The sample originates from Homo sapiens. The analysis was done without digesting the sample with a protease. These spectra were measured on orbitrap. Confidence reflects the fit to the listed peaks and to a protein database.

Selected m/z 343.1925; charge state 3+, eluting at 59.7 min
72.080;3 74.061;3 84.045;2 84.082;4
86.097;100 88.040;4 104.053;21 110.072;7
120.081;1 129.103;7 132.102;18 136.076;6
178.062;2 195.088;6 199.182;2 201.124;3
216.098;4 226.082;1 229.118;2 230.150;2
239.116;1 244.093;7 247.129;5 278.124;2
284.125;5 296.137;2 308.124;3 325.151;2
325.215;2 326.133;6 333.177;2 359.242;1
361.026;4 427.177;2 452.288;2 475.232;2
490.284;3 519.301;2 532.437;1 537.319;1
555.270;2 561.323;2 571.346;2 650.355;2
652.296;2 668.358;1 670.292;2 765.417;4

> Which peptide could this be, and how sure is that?
1. MGHTKILDL [99%]

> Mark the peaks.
{"immonium T": 74.061, "immonium K-NH3": 84.082, "immonium L/I": 86.097, "immonium D": 88.040, "immonium M": 104.053, "immonium H": 110.072, "y1": 132.102, "GH internal": 195.088, "y2-H2O": 229.118, "TK internal": 230.150, "HT internal": 239.116, "y2": 247.129, "GHT-H2O internal": 278.124, "GHT internal": 296.137, "b3": 326.133, "b4": 427.177, "b5": 555.270, "b6": 668.358}

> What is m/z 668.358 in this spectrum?
The signal at m/z 668.358 corresponds to b6, namely the first 6 residues (MGHTKI), charge 1+.

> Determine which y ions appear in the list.
y1 and y2.